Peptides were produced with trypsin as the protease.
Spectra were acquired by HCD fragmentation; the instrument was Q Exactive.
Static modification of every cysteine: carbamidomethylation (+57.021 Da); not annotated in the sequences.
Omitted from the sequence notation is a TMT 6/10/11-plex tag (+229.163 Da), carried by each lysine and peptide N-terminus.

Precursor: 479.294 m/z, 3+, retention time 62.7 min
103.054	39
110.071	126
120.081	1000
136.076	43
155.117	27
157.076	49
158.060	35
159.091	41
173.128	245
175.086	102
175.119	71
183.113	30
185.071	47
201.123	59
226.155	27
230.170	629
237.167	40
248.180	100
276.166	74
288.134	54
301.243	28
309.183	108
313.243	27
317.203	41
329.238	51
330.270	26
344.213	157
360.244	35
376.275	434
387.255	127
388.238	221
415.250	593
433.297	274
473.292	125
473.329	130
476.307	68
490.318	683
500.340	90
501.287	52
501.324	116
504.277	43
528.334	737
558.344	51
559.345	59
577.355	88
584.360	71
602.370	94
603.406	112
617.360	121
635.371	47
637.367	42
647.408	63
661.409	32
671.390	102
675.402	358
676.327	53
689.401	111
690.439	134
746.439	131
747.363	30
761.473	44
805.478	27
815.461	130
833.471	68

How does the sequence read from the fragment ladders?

The neutral mass is 1434.860 Da for the 3+ precursor at m/z 479.294.

y ions read from the C-terminal end; the starting point is water plus a proton (19.018):
y1 376.275: +357.257 = K(+229.16)
y2 490.318: +114.043 = N
y3 603.406: +113.088 = L/I
y4 690.439: +87.033 = S
y5 761.473: +71.034 = A
The whole peptide (MH+) lies 674.39 above the last y ion, matching unidentified residues

b ladder, starting at 1.007 for a proton, read from the N-terminus:
b1 344.213: +343.206 = N with the terminal +229.16
b2 415.250: +71.037 = A
b3 528.334: +113.084 = L/I
b4 675.402: +147.068 = F
b5 746.439: +71.037 = A
b6 833.471: +87.032 = S
Going from the last b ion to the whole peptide (MH+ minus water): 584.39 = unidentified residues

For the matched peptide, NALFASLNK, the calculated mass is 1434.860 Da. The steps do not tell L from I, so the letters chosen there are not shown by the ladders.

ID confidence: very high, 99%
Peak identities: 376.275 is y1, 490.318 is y2, 603.406 is y3, 690.439 is y4, 761.473 is y5, 344.213 is b1, 415.250 is b2, 528.334 is b3, 675.402 is b4, 746.439 is b5, 833.471 is b6, 815.461 is b6-H2O, 387.255 is a2, 500.340 is a3, 647.408 is a4, 805.478 is a6, 473.292 is precursor-H2O³⁺, 173.128 is SL-CO internal, 183.113 is SL-H2O internal, 201.123 is SL internal, 120.081 is imm(F), 230.170 is intact tag